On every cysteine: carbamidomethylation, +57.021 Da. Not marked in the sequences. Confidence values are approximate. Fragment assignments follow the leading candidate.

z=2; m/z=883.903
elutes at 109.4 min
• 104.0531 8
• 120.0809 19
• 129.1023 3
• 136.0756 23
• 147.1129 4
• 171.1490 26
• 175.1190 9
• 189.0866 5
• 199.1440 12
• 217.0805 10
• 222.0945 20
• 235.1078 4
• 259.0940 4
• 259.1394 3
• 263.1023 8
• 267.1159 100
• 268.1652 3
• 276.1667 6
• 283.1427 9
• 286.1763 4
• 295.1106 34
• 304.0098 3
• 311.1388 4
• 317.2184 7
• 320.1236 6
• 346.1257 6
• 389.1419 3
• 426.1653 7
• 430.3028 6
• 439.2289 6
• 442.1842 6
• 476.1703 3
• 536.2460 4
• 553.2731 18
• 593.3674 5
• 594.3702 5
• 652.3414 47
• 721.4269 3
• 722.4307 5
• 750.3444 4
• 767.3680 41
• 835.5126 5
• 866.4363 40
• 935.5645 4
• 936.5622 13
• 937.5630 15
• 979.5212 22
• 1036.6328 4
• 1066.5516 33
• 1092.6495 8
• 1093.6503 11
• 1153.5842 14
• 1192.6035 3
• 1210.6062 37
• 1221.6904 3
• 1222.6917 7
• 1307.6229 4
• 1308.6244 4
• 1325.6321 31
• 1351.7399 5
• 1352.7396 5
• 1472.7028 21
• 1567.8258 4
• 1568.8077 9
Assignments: imm M at 104.0531, imm F at 120.0809, imm Y at 136.0756, y1 at 175.1190, int. FD-CO at 235.1078, y2-NH3 at 259.1394, int. FD at 263.1023, a2 at 267.1159, y2 at 276.1667, int. YF-CO at 283.1427, b2 at 295.1106, int. YF at 311.1388, int. FDG at 320.1236, int. YFD at 426.1653, y3 at 439.2289, b3 at 442.1842, y4-NH3 at 536.2460, y4 at 553.2731, y5 at 652.3414, y6-NH3 at 750.3444, y6 at 767.3680, y7 at 866.4363, y8 at 979.5212, y9 at 1066.5516, y10 at 1153.5842, y11-H2O at 1192.6035, y11 at 1210.6062, y12-H2O at 1307.6229, y12-H2O 13C at 1308.6244, y12 at 1325.6321, y13 at 1472.7028
Candidate peptides:
- MYFDGSSLVDVNYTR (secure, 99%)
Mods: none | Theoretical neutral mass: 1765.7981 Da | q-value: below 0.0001 | Protein match: Uncharacterized protein (HCBAA847_0965, A0AAI8QGZ6) | Location: 351-365 | Taxon: Helicobacter cinaedi | Measured neutral mass: 1765.791 Da | Stretches of unproven order: M1-Y2
Probable second peptide in the scan: VVSEEEGVTLQYLGIK [z=2] - y1 at 147.1129, b2 at 199.1440, b3 at 286.1763, y3 at 317.2184, y4 at 430.3028, y5 at 593.3674, y6 at 721.4269

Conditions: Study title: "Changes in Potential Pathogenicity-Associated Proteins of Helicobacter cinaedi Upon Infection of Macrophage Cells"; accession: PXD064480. The sample was sourced from Helicobacter cinaedi CCUG 18818 = ATCC BAA-847. The sample: strain: ATCC BAA-847. The enzyme used for digestion was trypsin. Measurements were performed with Q Exactive HF as the instrument.